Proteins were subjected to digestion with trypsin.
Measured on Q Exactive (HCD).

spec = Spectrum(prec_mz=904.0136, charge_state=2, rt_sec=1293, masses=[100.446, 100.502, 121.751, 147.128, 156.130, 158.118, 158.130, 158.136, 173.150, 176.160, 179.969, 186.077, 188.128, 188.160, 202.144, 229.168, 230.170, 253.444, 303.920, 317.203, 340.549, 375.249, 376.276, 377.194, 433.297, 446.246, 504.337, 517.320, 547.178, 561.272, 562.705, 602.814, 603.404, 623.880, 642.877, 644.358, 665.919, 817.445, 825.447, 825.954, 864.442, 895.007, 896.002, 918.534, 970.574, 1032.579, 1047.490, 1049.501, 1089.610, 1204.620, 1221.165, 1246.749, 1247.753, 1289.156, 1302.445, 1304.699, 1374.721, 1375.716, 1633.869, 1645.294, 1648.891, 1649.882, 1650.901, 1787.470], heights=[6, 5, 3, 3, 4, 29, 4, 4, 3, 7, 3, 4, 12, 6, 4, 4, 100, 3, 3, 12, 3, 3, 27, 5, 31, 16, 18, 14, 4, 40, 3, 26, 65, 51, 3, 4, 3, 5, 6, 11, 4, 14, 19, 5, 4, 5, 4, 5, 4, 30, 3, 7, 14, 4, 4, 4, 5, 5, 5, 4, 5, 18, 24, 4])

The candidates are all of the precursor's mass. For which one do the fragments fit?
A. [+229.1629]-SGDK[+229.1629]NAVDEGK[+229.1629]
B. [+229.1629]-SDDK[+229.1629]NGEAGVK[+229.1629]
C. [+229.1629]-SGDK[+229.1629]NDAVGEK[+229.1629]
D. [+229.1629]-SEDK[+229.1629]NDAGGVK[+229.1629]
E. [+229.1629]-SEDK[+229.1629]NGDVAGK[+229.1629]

Candidate E: [+229.1629]-SEDK[+229.1629]NGDVAGK[+229.1629].

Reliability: very high
Fragment annotation:
cleaved tag: 230.170
b1: 317.203
y1: 376.276
y2: 433.297
b2: 446.246
y3: 504.337
b3: 561.272
b7²⁺: 602.814
y4: 603.404
y8²⁺: 623.880
int DK[+229.1629]NG: 644.358
precursor-H2O²⁺: 895.007
b4: 918.534
b5: 1032.579
b7: 1204.620
y8: 1246.749
b9: 1374.721
b9 13C: 1375.716